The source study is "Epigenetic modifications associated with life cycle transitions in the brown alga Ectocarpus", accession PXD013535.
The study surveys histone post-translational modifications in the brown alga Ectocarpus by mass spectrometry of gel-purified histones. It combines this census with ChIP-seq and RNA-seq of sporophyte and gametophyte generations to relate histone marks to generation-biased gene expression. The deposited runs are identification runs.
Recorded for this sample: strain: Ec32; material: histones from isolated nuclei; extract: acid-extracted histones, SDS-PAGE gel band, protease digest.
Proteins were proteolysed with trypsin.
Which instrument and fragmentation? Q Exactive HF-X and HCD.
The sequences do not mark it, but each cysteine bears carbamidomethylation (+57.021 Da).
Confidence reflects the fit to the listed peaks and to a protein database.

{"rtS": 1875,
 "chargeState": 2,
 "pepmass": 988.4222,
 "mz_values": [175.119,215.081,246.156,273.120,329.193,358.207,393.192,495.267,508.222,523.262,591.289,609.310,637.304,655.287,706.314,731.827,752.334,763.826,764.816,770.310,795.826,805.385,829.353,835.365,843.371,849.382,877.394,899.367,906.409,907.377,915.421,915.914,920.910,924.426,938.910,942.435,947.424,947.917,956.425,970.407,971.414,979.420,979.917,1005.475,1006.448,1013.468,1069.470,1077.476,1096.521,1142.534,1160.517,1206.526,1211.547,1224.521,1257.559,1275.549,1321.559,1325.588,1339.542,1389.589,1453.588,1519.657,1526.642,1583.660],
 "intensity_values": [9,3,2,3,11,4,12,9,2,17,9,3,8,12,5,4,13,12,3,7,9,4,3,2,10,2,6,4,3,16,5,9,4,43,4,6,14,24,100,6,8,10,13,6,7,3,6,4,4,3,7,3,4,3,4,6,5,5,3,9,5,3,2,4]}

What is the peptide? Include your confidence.
ASGGLHNDM[Oxidation]AVHDFDM[Oxidation]AR
Posterior probability: 99%

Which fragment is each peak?
956.425 precursor-CH4SO++; 523.262 b6+; 907.377 y7+; 979.917 precursor-NH3++; 752.334 b8+; 655.287 y5+; 763.826 y13-CH4SO++; 393.192 y3+; 329.193 y3-CH4SO+; 843.371 y14-H2O++; 979.420 precursor-H2O++; 495.267 a6+; 1389.589 y12-CH4SO+; 795.826 y13++; 175.119 y1+; 591.289 y5-CH4SO+; 971.414 b10+ iso1; 637.304 b7+; 770.310 y6+; 1160.517 y10-CH4SO+; 1006.448 y8+; 970.407 b10+; 1069.470 b11+; 1005.475 b11-CH4SO+; 1275.549 y11-CH4SO+; 1321.559 b13+; 706.314 y6-CH4SO+; 1453.588 y12+; 1257.559 b13-CH4SO+; 1077.476 y9+; 1583.660 b15+; 899.367 b9+; 1519.657 b15-CH4SO+; 906.409 b10-CH4SO+; 1206.526 b12+; 273.120 b4+; 1224.521 y10+; 1142.534 b12-CH4SO+; 1339.542 y11+; 609.310 a7+; 1526.642 y13-CH4SO+; 508.222 y4+; 246.156 y2+; 835.365 b9-CH4SO+

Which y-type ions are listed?
y1, y2, y3, y4, y5, y6, y7, y8, y9, y10, y11, y12 and y13.

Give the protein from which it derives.
Inositol 2-dehydrogenase (Esi_0022_0162, D8LIK6), residues 167 to 184.

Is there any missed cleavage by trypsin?
Zero.